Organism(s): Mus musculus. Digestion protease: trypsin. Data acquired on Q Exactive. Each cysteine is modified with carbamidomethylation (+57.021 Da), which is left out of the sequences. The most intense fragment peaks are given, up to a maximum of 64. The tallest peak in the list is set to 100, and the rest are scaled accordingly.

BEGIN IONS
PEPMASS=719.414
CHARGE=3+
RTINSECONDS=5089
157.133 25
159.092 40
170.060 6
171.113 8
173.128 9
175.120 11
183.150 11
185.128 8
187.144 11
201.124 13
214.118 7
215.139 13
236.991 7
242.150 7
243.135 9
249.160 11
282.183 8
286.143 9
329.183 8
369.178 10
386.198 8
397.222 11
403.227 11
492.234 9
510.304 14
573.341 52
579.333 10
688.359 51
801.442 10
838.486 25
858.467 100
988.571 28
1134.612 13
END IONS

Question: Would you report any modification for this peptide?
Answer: No, none.

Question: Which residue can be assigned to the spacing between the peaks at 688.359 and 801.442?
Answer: Measured gap 113.083 versus residue mass 113.084: a match to leucine or isoleucine (L/I).

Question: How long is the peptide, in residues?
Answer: 19 amino acid residues.

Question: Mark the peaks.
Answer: {"157.133": "a2", "159.092": "immonium W", "171.113": "int. LG", "173.128": "int. LS-CO", "175.120": "y1", "185.128": "b2", "201.124": "int. LS", "242.150": "int. LQ", "282.183": "b3", "329.183": "int. SLQ", "386.198": "y3-NH3", "397.222": "int. PLW", "403.227": "y3", "510.304": "int. LPLW", "573.341": "y5", "688.359": "y6", "801.442": "y7", "858.467": "y8", "1134.612": "y10"}

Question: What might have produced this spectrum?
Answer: ALPLWLSLQYLGLDGIVER, 0.99

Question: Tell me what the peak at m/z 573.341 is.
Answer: Peak m/z 573.341 -> y5: the last 5 residues (GIVER), charge 1+.